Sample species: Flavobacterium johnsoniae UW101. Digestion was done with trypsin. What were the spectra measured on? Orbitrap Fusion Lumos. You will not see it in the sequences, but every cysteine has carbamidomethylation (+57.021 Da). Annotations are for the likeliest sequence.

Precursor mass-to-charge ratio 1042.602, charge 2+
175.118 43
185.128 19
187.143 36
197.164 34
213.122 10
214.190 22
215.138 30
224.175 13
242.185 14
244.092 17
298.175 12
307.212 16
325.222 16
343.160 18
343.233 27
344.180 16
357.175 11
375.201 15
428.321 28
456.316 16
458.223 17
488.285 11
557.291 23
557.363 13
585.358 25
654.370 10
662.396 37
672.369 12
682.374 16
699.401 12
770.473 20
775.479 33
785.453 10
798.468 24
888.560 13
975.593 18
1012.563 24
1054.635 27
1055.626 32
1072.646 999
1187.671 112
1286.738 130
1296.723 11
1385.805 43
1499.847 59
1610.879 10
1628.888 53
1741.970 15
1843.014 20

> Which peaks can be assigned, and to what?
175.118 y1 +R
662.396 y6
775.479 y7 +I
888.560 y8 +I
975.593 y9 +S
1072.646 y10 +P
1187.671 y11 +D
1286.738 y12 +V
1385.805 y13 +V
1499.847 y14 +N
1628.888 y15 +E
1741.970 y16 +I
1843.014 y17 +T
242.185 b2 +KI
343.233 b3 +T
456.316 b4 +I
585.358 b5 +E
699.401 b6 +N
798.468 b7 +V
1012.563 b9 +VD
1054.635 y10-H2O
1055.626 y10-NH3
1610.879 y15-H2O
224.175 b2-H2O
325.222 b3-H2O
682.374 b6-NH3
214.190 a2
428.321 a4
557.363 a5
770.473 a7
187.143 int(IT-CO)
215.138 int(IT)
244.092 int(EN)
298.175 int(PSI)
343.160 int(ENV)
344.180 int(TIE)
357.175 int(IEN)
375.201 int(IGGF)
458.223 int(TIEN)

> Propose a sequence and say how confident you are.
KITIENVVDPSIIGGFILR
Estimated confidence: very strong, 99%

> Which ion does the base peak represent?
The peak at m/z 1072.646 is the ion y10, which here means the last 10 residues (PSIIGGFILR), charge 1+.

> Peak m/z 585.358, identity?
What appears at m/z 585.358 is b5, namely the first 5 residues (KITIE), charge 1+.

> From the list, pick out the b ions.
b2, b3, b4, b5, b6, b7 and b9.

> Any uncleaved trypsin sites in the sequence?
1: after K1.